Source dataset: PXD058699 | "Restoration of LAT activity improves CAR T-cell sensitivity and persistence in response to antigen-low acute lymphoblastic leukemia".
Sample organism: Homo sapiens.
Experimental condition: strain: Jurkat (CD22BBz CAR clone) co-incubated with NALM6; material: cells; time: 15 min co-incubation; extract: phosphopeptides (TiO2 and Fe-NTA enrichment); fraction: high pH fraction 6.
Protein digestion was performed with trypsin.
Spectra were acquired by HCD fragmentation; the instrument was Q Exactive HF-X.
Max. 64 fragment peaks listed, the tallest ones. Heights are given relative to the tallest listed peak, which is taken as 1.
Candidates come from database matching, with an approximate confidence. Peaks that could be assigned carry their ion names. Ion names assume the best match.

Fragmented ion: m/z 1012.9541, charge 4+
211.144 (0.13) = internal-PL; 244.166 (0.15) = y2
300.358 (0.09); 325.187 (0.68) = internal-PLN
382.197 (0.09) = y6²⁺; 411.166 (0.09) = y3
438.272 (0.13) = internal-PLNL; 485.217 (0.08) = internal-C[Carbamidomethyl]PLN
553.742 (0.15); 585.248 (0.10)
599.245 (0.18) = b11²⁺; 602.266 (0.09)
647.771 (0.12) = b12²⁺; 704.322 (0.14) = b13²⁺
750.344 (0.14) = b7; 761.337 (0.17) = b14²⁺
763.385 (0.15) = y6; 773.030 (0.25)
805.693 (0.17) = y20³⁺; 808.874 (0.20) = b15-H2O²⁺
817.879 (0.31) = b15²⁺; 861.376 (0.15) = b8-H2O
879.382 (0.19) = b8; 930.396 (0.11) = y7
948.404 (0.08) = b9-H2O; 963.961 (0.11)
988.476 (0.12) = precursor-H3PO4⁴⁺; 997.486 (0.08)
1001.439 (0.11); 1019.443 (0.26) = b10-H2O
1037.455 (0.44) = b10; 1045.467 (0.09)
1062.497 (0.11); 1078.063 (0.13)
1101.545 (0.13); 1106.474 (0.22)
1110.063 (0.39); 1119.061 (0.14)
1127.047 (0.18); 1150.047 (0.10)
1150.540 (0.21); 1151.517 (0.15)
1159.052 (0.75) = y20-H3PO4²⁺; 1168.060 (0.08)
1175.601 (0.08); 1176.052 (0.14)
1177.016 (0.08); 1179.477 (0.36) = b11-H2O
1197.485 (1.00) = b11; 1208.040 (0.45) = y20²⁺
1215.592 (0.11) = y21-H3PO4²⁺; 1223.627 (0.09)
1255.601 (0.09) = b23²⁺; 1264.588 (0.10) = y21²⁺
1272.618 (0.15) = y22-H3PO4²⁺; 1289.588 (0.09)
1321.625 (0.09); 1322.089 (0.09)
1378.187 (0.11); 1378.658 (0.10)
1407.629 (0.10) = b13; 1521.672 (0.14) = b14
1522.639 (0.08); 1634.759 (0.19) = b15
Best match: EGPTDHLESAC[Carbamidomethyl]PLNLPLQNNHTAADM[Oxidation]YLS[Phospho]PVRS[Phospho]PK (85%); another sequence or form (15%)
Modified residues: carbamidomethylation on C11, oxidation on M26, phosphorylation on S29 and phosphorylation on S33; Mass error: -0.6 ppm; Bond coverage: 13 of 34; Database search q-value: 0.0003; Species: Homo sapiens; Neutral mass: 4047.787 Da; Order taken from the database: E1-L7, S9-A10, P16-A23, A24-L28, P30-R32, P34-K35